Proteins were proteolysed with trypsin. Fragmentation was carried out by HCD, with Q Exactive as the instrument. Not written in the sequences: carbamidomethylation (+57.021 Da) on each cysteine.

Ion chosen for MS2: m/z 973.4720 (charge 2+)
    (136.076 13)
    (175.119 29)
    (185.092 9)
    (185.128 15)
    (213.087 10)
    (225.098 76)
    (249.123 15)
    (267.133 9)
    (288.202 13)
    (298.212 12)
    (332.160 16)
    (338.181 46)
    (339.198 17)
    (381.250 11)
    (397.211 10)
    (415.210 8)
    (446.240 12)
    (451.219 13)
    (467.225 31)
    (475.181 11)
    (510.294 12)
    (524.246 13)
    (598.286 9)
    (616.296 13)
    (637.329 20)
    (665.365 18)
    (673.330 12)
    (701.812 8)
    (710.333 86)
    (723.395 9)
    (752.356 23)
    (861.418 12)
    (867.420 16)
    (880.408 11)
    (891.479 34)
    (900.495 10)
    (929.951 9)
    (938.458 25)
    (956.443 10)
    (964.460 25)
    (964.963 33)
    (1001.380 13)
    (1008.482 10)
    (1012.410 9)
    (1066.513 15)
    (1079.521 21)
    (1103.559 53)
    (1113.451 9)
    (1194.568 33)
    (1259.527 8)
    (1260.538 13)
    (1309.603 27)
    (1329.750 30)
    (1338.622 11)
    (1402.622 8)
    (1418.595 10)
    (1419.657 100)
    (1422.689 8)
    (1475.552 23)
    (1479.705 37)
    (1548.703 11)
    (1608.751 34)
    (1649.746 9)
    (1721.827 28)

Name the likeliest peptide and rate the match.
SHLEGLDQQASDFTELR
Conf.: 0.90
Also possible: none found

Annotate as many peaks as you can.
175.119 → y1
288.202 → y2
665.365 → y5
867.420 → y7
938.458 → y8
1066.513 → y9
1194.568 → y10
1309.603 → y11
1422.689 → y12
1479.705 → y13
1608.751 → y14
1721.827 → y15
861.418 → y15(2+)
929.951 → y16(2+)
225.098 → b2
338.181 → b3
467.225 → b4
524.246 → b5
637.329 → b6
752.356 → b7
880.408 → b8
1008.482 → b9
1079.521 → b10
964.460 → prec-18(2+)
964.963 → prec-17(2+)
249.123 → internal FT
Probably mixed in: ALLTEPQDGNNSFNSLAR [z=2] - b2 185.128, b3 298.212, y13 1419.657, y14 1548.703, y15 1649.746